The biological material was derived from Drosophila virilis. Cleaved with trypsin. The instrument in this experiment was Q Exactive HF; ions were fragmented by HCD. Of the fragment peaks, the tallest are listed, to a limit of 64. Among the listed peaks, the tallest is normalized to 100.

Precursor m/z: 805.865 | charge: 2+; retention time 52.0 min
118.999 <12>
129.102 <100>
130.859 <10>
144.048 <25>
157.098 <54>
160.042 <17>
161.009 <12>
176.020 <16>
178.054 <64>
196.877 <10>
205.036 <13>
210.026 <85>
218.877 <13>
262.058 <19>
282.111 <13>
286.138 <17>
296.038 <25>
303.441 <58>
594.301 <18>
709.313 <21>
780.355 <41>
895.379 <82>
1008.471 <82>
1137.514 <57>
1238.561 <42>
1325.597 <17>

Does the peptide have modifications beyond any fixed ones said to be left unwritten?
None.

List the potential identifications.
GVESTELDADCGSSIK
Assignment confidence: 0.99

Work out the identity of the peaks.
129.102 (a2); 157.098 (b2); 286.138 (b3); 594.301 (y6); 709.313 (y7); 780.355 (y8); 895.379 (y9); 1008.471 (y10); 1137.514 (y11); 1238.561 (y12); 1325.597 (y13)

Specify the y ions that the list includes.
y6, y7, y8, y9, y10, y11, y12 and y13.

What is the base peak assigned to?
You are looking at a2 at m/z 129.102, which corresponds to the first 2 residues (GV), charge 1+, minus CO.